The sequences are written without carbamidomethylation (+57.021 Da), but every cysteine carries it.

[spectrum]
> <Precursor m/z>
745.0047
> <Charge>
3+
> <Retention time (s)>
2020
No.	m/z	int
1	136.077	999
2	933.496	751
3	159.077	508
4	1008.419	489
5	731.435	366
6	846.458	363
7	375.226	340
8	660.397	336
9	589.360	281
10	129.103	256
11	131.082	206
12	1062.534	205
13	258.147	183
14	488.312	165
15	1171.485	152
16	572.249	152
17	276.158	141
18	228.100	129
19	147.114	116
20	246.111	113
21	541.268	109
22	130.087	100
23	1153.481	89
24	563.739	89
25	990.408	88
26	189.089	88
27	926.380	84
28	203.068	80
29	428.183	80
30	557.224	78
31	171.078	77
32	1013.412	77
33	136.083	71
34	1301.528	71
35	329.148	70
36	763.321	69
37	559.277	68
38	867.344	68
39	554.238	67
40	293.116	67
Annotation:
- y1, 147.114
- y2, 276.158
- y3, 375.226
- y4, 488.312
- y5, 589.360
- y6, 660.397
- y7, 731.435
- y8, 846.458
- y9, 933.496
- y10, 1062.534
- b2, 159.077
- b3, 246.111
- b10, 1008.419
- b11, 1171.485
- y1-H2O, 129.103
- y1-NH3, 130.087
- y2-H2O, 258.147
- b3-H2O, 228.100
- b4-H2O, 329.148
- b10-H2O, 990.408
- b11-H2O, 1153.481
- a2, 131.082
- internal ST-H2O, 171.078
- internal ST, 189.089
- internal SD, 203.068
- internal YE, 293.116
- imm. Y, 136.077
Proposed peptides:
1. TGSTSSKEDDYESDAATIVQ(deam)K (prob. 99%)
Mods: deamidation on Q20; Elemental formula: C91H145N23O42; Cleavages seen: 13 of 20; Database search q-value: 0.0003; Precursor neutral mass: 2231.992 Da; Order not fixed by the main ion series: T1-G2, T4-D10

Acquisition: Peptides were generated by digestion with trypsin. Data were collected with HCD fragmentation on Orbitrap Exploris 480.